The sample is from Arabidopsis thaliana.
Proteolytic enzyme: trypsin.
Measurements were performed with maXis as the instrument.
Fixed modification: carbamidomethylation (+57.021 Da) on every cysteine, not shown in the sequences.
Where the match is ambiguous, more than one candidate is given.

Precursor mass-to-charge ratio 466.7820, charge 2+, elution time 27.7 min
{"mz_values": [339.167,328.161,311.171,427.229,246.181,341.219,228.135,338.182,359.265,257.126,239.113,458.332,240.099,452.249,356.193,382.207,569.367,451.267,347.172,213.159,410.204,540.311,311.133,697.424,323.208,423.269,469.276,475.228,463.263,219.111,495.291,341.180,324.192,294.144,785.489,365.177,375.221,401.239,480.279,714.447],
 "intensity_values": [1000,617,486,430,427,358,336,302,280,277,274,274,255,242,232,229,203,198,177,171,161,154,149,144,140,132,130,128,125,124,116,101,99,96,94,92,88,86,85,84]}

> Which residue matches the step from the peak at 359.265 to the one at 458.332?
Gap of 99.067 observed, consistent with residue mass 99.068 for valine (V).

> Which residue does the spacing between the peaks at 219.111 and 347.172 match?
Subtraction gives 128.061, which matches the residue mass of glutamine (Q) (128.059).

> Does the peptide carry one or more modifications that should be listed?
No, none.

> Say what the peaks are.
b2 at 219.111; y2 at 246.181; int. AQQ at 328.161; int. QVL at 341.219; b3 at 347.172; int. QQV at 356.193; y3 at 359.265; int. AQQV at 427.229; y4 at 458.332; int. QQVL at 469.276; b4 at 475.228; y5-NH3 at 569.367; y6-NH3 at 697.424; y6 at 714.447; y7 at 785.489

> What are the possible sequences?
  FAQQVLVK (confidence 99%)

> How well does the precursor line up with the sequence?
Theoretical m/z = 466.7818, thus error = +0.4 ppm.

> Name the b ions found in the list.
b2, b3 and b4.

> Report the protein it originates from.
Eukaryotic translation initiation factor 3 subunit D (At5g44320, Q9FKV6), residues 342 to 349 (other genes whose proteins hold it: 1).